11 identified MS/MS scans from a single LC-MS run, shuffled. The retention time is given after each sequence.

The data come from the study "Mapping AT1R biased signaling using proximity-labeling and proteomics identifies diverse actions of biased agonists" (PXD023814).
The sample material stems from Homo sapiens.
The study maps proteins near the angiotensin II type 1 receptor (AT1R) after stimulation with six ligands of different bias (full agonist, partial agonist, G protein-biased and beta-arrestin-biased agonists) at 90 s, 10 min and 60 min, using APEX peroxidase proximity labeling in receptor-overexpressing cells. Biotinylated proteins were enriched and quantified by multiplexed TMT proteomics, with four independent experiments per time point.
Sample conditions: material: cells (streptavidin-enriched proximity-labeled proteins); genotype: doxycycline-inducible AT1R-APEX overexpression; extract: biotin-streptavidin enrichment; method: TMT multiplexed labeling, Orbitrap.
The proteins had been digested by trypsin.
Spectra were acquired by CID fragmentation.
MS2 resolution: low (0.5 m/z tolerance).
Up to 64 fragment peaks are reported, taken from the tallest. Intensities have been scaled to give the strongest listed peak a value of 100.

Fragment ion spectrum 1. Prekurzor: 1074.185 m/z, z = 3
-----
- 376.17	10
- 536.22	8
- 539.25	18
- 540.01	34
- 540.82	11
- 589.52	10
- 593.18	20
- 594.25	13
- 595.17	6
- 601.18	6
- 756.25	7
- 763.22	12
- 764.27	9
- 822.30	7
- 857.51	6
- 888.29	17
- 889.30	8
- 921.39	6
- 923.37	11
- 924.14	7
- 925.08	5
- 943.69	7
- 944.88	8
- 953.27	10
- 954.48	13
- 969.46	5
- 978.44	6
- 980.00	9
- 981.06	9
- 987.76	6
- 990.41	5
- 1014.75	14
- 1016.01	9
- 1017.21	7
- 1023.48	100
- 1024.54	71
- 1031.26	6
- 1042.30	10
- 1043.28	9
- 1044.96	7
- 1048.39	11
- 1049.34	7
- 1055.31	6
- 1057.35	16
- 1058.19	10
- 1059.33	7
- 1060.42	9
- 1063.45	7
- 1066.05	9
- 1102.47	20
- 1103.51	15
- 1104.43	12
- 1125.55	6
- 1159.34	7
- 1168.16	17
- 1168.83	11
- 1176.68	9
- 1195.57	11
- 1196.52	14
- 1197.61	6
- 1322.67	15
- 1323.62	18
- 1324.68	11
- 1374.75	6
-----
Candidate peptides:
- [TMT6plex]-EELGTETLGYC[Carbamidomethyl]TDFQAVPGC[Carbamidomethyl]GIGC[Carbamidomethyl]K[TMT6plex] 0.99
Identified fragments: 593.18 is y3, 1102.47 is b8, 539.25 is y8 2+, 888.29 is b6, 1103.51 is b8 isotope, 1322.67 is b10, 763.22 is y5, 923.37 is y6, 376.17 is y1, 1060.42 is y8-NH3 or y17 2+, 889.30 is b6 isotope, 536.22 is y2, 1063.45 is b17-H2O 2+, 601.18 is b3, 1031.26 is y16 2+, 978.44 is b15-H2O 2+
Retention time: 33.3 min

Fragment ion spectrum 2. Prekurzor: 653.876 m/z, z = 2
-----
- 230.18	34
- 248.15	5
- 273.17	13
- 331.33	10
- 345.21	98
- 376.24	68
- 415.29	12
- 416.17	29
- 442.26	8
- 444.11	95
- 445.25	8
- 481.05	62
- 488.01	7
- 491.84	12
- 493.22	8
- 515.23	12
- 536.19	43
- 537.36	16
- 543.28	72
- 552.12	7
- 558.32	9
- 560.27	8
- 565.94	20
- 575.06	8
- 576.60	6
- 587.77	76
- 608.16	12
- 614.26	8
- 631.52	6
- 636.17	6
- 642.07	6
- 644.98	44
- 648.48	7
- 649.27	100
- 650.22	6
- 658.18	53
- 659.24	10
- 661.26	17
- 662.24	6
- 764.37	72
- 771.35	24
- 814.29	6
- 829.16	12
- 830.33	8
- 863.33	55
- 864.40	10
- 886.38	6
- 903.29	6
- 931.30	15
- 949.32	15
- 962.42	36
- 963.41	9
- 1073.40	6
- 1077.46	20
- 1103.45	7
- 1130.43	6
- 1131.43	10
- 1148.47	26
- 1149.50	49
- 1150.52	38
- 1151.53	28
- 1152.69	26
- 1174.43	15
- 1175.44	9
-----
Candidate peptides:
- [TMT6plex]-DVVDLC[Carbamidomethyl]K[TMT6plex] 0.99
Identified fragments: 649.27 is y3, 345.21 is b1, 444.11 is b2, 764.37 is y4, 543.28 is b3, 376.24 is y1, 863.33 is y5, 658.18 is b4, 644.98 is prec-H2O 2+, 536.19 is y2, 962.42 is y6, 416.17 is a2, 771.35 is b5, 537.36 is y2 isotope, 931.30 is b6, 515.23 is a3, 659.24 is b4 isotope, 864.40 is y5 isotope, 963.41 is y6 isotope, 445.25 is b2 isotope, 650.22 is y3 isotope, 903.29 is a6
Retention time: 11.4 min

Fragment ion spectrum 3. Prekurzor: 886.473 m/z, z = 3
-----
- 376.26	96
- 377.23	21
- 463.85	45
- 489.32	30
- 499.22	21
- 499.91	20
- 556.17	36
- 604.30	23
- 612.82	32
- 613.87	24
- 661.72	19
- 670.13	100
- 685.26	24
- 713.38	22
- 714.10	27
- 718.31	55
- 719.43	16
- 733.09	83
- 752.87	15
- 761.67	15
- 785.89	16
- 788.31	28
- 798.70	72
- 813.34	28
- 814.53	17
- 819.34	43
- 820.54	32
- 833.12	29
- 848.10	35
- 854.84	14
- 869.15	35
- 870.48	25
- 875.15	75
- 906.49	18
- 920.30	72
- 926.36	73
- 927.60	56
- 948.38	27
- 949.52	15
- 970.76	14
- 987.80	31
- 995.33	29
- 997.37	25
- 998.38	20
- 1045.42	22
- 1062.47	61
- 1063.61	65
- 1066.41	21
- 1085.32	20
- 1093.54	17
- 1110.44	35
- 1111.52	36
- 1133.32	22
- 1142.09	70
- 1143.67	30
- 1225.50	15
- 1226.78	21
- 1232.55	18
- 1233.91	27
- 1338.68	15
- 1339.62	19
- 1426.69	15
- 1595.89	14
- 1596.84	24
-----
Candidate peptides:
- [TMT6plex]-GGEDGPAIAIDLSGINETNDLK[TMT6plex] 0.99
Identified fragments: 670.13 is b12 2+, 376.26 is y1, 926.36 is b8, 920.30 is b17 2+, 798.70 is b15 2+, 1062.47 is y7, 718.31 is y4, 819.34 is y5, 1110.44 is b10, 489.32 is y2, 813.34 is b7, 948.38 is y6, 997.37 is b9, 604.30 is y3, 1045.42 is y7-NH3, 713.38 is b13 2+, 499.22 is b9 2+, 377.23 is y1 isotope, 998.38 is b9 isotope, 1085.32 is b20 2+, 1232.55 is y9, 814.53 is b7 isotope, 719.43 is y4 isotope, 1225.50 is b11, 949.52 is y6 isotope, 1338.68 is b12, 970.76 is b18 2+, 1595.89 is b15
Retention time: 38.7 min

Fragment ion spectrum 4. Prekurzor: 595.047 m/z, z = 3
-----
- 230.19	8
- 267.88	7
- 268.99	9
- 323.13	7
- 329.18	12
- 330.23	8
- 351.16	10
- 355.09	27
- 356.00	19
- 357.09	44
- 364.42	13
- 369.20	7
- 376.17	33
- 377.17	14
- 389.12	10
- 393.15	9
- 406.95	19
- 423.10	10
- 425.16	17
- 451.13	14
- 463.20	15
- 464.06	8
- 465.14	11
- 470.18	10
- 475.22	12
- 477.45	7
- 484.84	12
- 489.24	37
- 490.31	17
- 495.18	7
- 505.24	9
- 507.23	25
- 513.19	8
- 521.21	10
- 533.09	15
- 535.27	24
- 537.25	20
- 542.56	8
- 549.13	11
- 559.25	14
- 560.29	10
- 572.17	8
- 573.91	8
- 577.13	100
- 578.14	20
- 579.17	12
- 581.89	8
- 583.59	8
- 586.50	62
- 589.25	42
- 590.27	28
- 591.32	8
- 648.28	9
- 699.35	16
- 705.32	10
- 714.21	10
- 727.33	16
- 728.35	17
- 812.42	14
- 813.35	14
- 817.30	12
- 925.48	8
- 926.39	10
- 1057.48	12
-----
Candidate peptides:
- [TMT6plex]-VGTVLLIMHTLK[TMT6plex] 0.99
Identified fragments: 589.25 is prec-H2O 3+, 489.24 is y2, 376.17 is y1, 590.27 is y3, 406.95 is b6 2+, 728.35 is y11 2+, 699.35 is b5 or y10 2+, 727.33 is y4, 463.20 is b7 2+, 812.42 is b6, 329.18 is b1, 591.32 is y3 isotope, 925.48 is b7, 572.17 is y3-H2O
Retention time: 58.7 min

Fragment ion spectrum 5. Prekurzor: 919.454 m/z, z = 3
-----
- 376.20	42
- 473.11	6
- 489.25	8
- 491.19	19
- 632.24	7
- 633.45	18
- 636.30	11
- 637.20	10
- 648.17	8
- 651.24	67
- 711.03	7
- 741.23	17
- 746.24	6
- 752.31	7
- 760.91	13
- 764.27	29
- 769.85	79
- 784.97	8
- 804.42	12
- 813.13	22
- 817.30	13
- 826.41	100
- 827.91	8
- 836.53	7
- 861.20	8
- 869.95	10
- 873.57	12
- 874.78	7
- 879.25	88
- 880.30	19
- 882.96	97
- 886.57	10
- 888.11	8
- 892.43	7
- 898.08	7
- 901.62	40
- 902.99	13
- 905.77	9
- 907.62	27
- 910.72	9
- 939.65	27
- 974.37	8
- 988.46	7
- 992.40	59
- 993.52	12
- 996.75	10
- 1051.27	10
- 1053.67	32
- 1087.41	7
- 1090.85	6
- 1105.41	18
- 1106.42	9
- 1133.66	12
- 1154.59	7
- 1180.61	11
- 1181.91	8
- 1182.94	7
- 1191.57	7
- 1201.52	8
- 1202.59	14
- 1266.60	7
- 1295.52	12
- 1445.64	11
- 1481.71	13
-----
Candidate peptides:
- [TMT6plex]-ATSEM[Oxidation]NTAEDWGLILDIC[Carbamidomethyl]DK[TMT6plex] 0.99
Identified fragments: 826.41 is b13 2+, 882.96 is b14 2+, 879.25 is y5 or b6, 769.85 is b12 2+, 651.24 is y3, 992.40 is y6, 376.20 is y1, 1053.67 is b17 2+, 764.27 is y4, 939.65 is y14 2+ or b15 2+, 491.19 is y2, 1105.41 is y7, 741.23 is b11 2+, 817.30 is b13-H2O 2+, 760.91 is b12-H2O 2+, 1295.52 is b10, 993.52 is y6 isotope, 1133.66 is b18 2+, 1051.27 is b8, 996.75 is b16 2+ or y15 2+, 1106.42 is y7 isotope, 489.25 is b3, 974.37 is y6-H2O, 648.17 is b10 2+, 1181.91 is b19-H2O 2+, 1201.52 is y8-NH3, 1087.41 is y7-H2O, 746.24 is y4-H2O, 473.11 is y2-H2O
Retention time: 50.2 min

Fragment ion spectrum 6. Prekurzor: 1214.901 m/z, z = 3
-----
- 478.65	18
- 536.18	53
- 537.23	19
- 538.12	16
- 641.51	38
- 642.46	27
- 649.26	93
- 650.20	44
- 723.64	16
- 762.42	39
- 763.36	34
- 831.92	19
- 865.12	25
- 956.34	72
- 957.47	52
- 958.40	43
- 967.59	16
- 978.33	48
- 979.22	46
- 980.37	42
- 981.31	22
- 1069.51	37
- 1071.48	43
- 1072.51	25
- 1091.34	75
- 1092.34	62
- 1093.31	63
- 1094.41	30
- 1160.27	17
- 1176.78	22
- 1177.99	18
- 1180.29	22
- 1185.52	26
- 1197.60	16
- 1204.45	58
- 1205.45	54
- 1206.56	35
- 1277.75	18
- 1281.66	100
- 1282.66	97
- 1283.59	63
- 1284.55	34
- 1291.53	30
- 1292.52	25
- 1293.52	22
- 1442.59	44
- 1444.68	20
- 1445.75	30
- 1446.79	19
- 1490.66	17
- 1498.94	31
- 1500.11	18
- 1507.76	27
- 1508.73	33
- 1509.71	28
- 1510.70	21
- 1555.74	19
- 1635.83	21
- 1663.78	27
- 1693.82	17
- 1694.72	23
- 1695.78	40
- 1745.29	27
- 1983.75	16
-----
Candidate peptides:
- [TMT6plex]-C[Carbamidomethyl]EEC[Carbamidomethyl]GLLLSSEGEC[Carbamidomethyl]QGC[Carbamidomethyl]YPLDGHILC[Carbamidomethyl]K[TMT6plex] 0.99
Identified fragments: 1281.66 is y9, 1282.66 is y9 isotope, 649.26 is y3, 1091.34 is b7, 956.34 is y6, 1092.34 is b7 isotope, 1204.45 is b8, 1205.45 is b8 isotope, 536.18 is y2, 957.47 is y6 isotope, 978.33 is b6, 650.20 is y3 isotope, 1071.48 is y7, 762.42 is y4, 641.51 is y9 2+, 1291.53 is b9, 865.12 is b5, 1072.51 is y7 isotope, 1292.52 is b9 isotope, 1176.78 is y18 2+, 1444.68 is y10, 537.23 is y2 isotope, 478.65 is y6 2+
Retention time: 33.9 min

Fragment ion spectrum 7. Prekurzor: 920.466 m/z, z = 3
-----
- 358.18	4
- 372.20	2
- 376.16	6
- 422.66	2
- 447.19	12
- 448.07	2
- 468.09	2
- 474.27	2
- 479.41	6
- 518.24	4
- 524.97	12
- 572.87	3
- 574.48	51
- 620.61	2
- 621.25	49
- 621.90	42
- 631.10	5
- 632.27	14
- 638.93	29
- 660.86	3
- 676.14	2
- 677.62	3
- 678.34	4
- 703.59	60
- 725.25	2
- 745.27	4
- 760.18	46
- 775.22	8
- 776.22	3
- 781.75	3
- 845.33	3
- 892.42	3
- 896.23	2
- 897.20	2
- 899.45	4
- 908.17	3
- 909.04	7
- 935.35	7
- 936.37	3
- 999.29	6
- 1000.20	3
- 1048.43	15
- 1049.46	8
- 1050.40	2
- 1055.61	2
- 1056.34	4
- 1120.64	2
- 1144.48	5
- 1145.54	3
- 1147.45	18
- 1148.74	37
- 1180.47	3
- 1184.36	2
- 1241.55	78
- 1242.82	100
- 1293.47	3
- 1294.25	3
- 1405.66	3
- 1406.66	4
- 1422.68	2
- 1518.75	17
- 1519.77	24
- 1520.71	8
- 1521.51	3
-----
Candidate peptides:
- [TMT6plex]-WMEVC[Carbamidomethyl]LVEELPPTTELEEGLR 0.99
Identified fragments: 1241.55 is y11, 574.48 is b7 2+, 621.25 is y11 2+, 760.18 is b10 2+, 638.93 is b8 2+, 1147.45 is b7, 1518.75 is b10, 1048.43 is b6, 524.97 is b6 2+, 1049.46 is b6 isotope, 775.22 is b4, 935.35 is b5, 1144.48 is y10, 776.22 is b4 isotope, 1145.54 is y10 isotope, 1405.66 is b9, 845.33 is y7, 572.87 is y10 2+, 936.37 is b5 isotope, 676.14 is b3, 474.27 is y4
Retention time: 66.4 min

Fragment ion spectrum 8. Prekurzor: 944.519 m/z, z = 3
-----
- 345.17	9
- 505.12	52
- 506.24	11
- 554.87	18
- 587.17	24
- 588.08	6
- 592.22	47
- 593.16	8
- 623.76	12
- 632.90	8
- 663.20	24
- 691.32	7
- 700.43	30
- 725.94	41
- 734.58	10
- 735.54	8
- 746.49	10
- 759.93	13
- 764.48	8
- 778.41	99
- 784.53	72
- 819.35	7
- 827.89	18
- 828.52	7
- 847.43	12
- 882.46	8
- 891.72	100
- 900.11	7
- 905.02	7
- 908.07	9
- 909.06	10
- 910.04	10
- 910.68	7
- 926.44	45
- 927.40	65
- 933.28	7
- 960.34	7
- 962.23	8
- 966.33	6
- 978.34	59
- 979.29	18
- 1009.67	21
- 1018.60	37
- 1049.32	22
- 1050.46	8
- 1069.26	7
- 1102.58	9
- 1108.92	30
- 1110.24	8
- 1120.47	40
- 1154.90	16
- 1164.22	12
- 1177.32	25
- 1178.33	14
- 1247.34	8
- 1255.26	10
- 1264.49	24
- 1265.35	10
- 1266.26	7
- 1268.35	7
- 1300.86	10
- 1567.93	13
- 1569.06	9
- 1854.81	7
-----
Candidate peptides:
- [TMT6plex]-MIILPLVVC[Carbamidomethyl]SLVSGAASLDASC[Carbamidomethyl]LGR 0.99
Identified fragments: 891.72 is b15 2+ or y8, 778.41 is y7, 784.53 is b12 2+, 927.40 is b16 2+, 978.34 is y9, 505.12 is y4, 592.22 is y5, 1120.47 is y11, 700.43 is b4, 1177.32 is y12, 587.17 is b3, 1264.49 is y13, 663.20 is y6, 1049.32 is y10, 1009.67 is b7, 554.87 is b8 2+, 827.89 is b13 2+, 979.29 is y9 isotope, 1178.33 is y12 isotope, 1567.93 is b12, 623.76 is y13-H2O 2+, 1164.22 is b21 2+, 847.43 is b14-H2O 2+, 506.24 is y4 isotope, 1265.35 is y13 isotope, 1300.86 is b23 2+, 1102.58 is y11-H2O, 1569.06 is b12 isotope, 345.17 is y3, 593.16 is y5 isotope, 962.23 is b17-H2O 2+, 1050.46 is y10 isotope, 632.90 is y13 2+, 882.46 is a6, 910.68 is b6, 960.34 is y9-H2O, 588.08 is b3 isotope
Retention time: 102.9 min

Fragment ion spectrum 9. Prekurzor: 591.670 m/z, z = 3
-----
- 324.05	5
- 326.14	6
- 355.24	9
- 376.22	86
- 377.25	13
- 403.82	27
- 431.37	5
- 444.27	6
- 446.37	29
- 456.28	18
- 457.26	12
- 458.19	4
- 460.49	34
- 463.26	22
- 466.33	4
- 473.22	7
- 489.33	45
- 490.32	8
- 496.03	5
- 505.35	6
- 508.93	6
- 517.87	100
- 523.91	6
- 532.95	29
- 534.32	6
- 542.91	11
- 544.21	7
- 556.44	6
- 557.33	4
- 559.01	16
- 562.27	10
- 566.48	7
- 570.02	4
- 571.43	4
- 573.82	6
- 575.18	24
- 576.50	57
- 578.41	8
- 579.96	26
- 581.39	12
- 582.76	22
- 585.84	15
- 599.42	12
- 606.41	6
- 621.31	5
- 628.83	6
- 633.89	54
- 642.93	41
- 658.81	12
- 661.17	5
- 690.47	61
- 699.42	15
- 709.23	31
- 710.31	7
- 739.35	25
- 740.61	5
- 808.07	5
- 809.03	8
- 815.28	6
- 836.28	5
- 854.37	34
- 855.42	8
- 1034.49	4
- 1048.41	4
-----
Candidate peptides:
- [TMT6plex]-HVDQPIDYSLK[TMT6plex] 0.99
Identified fragments: 517.87 is b7 2+, 376.22 is y1, 690.47 is b10-H2O 2+, 576.50 is y3, 633.89 is b9-H2O 2+, 489.33 is y2, 642.93 is b9 2+, 854.37 is y5, 460.49 is b6 2+, 709.23 is b4, 532.95 is y7 2+, 403.82 is b5 2+, 739.35 is y4, 699.42 is b10 2+, 585.84 is prec-H2O 3+, 377.25 is y1 isotope, 599.42 is b8 2+, 581.39 is b3, 355.24 is b4 2+, 855.42 is y5 isotope, 490.32 is y2 isotope, 710.31 is b4 isotope, 1034.49 is b7, 466.33 is b2
Retention time: 9.9 min

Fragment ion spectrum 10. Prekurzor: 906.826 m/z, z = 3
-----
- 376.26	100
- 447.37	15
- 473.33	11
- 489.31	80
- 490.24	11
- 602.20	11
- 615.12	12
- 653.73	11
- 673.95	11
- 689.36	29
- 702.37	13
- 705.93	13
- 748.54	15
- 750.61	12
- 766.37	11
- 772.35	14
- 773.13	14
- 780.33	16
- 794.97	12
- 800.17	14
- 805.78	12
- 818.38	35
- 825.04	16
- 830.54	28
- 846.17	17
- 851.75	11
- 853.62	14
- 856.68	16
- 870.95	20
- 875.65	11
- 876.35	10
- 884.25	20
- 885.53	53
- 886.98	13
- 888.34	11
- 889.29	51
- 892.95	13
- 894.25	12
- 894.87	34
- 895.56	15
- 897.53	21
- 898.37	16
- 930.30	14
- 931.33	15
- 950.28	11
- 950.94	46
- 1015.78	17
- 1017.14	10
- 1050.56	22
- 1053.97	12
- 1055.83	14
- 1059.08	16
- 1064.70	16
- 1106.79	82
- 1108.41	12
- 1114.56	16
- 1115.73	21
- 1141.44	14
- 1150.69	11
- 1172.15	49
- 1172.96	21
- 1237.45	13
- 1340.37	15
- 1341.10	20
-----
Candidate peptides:
- [TMT6plex]-NEAEVINMSEELAQLESILK[TMT6plex] 0.99
Identified fragments: 376.26 is y1, 1106.79 is b18-H2O 2+, 489.31 is y2, 885.53 is b6, 1172.15 is b19 2+, 950.94 is b15 2+, 818.38 is y5, 894.87 is b14 2+, 689.36 is y4, 830.54 is b13 2+, 1115.73 is b18 2+, 1015.78 is b16 2+, 1059.08 is b17 2+, 772.35 is b5, 794.97 is y12 2+ or b12 2+, 490.24 is y2 isotope, 602.20 is y3, 473.33 is b2, 673.95 is b10 2+
Retention time: 85.0 min

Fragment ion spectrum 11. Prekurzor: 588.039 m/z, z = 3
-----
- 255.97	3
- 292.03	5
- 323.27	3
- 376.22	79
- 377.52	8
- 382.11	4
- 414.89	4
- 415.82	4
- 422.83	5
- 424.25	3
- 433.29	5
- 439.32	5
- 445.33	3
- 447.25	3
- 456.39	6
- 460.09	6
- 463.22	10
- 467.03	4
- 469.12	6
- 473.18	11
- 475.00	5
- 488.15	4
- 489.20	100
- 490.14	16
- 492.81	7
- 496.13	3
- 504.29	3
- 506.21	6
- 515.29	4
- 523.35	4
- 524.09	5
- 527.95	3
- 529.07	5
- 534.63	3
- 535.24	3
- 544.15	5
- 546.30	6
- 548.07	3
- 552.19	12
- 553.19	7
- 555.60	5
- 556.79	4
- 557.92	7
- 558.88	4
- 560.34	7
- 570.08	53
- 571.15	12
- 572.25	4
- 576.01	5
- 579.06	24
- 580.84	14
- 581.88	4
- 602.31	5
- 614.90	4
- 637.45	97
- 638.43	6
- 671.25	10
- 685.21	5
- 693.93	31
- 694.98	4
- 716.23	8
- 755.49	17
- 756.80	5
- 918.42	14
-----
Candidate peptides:
- [TMT6plex]-LIWLYQNLIK[TMT6plex] 0.99
Identified fragments: 489.20 is y2, 637.45 is b8 2+, 376.22 is y1, 693.93 is b9 2+, 755.49 is b4, 490.14 is y2 isotope, 580.84 is b7 2+, 918.42 is b5, 552.19 is y7-NH3 2+ or y7-H2O 2+, 716.23 is y4, 602.31 is y3
Retention time: 71.3 min